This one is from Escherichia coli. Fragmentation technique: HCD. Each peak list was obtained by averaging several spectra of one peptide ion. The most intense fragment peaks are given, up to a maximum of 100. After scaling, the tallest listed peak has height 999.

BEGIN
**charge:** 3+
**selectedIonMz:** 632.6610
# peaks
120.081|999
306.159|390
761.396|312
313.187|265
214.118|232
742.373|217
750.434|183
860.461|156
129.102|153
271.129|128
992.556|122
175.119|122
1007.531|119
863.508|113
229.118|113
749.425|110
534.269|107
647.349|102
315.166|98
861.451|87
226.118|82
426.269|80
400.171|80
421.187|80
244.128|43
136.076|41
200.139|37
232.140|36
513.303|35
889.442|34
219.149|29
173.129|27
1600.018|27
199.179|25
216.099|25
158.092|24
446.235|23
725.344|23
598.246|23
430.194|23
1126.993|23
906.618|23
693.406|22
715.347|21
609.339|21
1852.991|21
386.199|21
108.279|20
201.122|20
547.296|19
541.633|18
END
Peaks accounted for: 175.119 y1 +R | 306.159 y2 +M | 421.187 y3 +D | 534.269 y4 +L | 647.349 y5 +L | 761.396 y6 +N | 860.461 y7 +V | 1007.531 y8 +F | 214.118 b2 +[+57.0215]-VG | 313.187 b3 +V | 426.269 b4 +L | 513.303 b5 +S | 742.373 b7 +ND | 889.442 b8 +F | 158.092 y1-NH3 | 609.339 b6-H2O | 725.344 b7-NH3 | 129.102 a1 | 861.451 a8 | 173.129 internal LS-CO | 201.122 internal LS | 229.118 internal LD | 315.166 internal LSN | 430.194 internal LSND | 120.081 immonium F
Proposed peptides:
1. [+57.0215]-VGVLSNDFFVNLLDMR (very strong)
Modified residues: carbamidomethylation on the N-terminus
Chemical formula: C85H134N22O25S
Theoretical neutral mass: 1894.9611 Da
Cleavages seen: 13 of 15
Species: Escherichia coli